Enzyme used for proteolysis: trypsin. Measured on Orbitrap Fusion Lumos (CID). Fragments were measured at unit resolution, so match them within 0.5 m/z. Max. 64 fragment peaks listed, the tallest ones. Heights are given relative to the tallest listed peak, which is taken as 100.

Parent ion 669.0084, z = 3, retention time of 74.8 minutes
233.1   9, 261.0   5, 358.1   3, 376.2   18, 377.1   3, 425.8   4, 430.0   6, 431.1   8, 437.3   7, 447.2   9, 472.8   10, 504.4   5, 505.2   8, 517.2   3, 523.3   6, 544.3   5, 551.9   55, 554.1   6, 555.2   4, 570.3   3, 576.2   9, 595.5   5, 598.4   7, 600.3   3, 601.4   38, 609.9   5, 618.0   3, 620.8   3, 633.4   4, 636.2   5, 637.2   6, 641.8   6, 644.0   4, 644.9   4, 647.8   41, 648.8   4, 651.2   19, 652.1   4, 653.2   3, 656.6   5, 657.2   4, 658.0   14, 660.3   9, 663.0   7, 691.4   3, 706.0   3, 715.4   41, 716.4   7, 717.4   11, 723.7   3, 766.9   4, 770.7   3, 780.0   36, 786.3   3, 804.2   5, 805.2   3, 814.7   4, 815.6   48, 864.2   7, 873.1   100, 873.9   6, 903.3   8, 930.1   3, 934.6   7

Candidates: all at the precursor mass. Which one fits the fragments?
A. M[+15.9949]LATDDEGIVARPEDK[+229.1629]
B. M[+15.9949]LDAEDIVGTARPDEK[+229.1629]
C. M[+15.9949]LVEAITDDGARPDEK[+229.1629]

Which one? B, M[+15.9949]LDAEDIVGTARPDEK[+229.1629].

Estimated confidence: 99%
Peaks accounted for: [(233.1, "a2"), (261.0, "b2"), (376.2, "y1"), (377.1, "y1 M+1"), (447.2, "b4"), (472.8, "y6^2"), (505.2, "y2"), (551.9, "y8^2"), (576.2, "b5"), (601.4, "y9^2"), (644.9, "b12^2"), (658.0, "y10^2"), (715.4, "y11^2"), (717.4, "y4"), (780.0, "y12^2"), (786.3, "b7-18"), (804.2, "b7"), (815.6, "y13^2 or b15^2"), (873.1, "y14^2"), (903.3, "b8")]